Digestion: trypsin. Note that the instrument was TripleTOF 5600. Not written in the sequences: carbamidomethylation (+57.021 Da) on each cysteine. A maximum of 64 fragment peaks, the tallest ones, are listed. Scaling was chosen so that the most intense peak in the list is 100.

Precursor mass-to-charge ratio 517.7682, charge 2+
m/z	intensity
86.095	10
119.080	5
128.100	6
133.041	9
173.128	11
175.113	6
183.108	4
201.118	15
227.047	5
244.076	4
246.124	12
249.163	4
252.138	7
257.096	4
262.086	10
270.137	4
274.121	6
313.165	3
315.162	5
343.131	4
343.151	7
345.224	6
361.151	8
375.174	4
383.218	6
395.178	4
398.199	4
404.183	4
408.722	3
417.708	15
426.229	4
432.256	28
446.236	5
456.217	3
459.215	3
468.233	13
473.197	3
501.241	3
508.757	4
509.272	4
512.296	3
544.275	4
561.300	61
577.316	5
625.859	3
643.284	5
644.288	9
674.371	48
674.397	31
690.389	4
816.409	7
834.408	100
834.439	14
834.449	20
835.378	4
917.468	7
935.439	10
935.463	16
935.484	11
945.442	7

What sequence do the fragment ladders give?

For the precursor at m/z 517.7682 in charge state 2+, the neutral mass is 1033.522 Da.

The y ions, taken from the C-terminus, build up from water plus a proton (19.018):
y ion 345.224: +326.206 = a gap (residues unknown)
y ion 432.256: +87.032 = S
y ion 561.300: +129.044 = E
y ion 674.371: +113.071 = L/I
y ion 834.408: +160.037 = C(+57.02)
y ion 935.463: +101.055 = T
Delta mass, final y ion to intact peptide (MH+): 99.07 = V

These singly charged ions give only part of the sequence: VTCLES<gap 326.206>. Any L could be I.

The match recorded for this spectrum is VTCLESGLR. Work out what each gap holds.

326.206: GLR, 326.207 by calculation
Its calculated mass is 1033.523 Da, and the precursor gives 1033.522.

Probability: 99%
Peak labels:
* 345.224 = y3
* 432.256 = y4
* 561.300 = y5
* 674.371 = y6
* 834.408 = y7
* 417.708 = y7^2
* 935.463 = y8
* 468.233 = y8^2
* 361.151 = b3
* 544.275 = y5-NH3
* 816.409 = y7-H2O
* 173.128 = a2
* 508.757 = prec-H2O^2
* 244.076 = TC-H2O internal
* 246.124 = CL-CO internal
* 262.086 = TC internal
* 274.121 = CL internal
* 86.095 = immonium L/I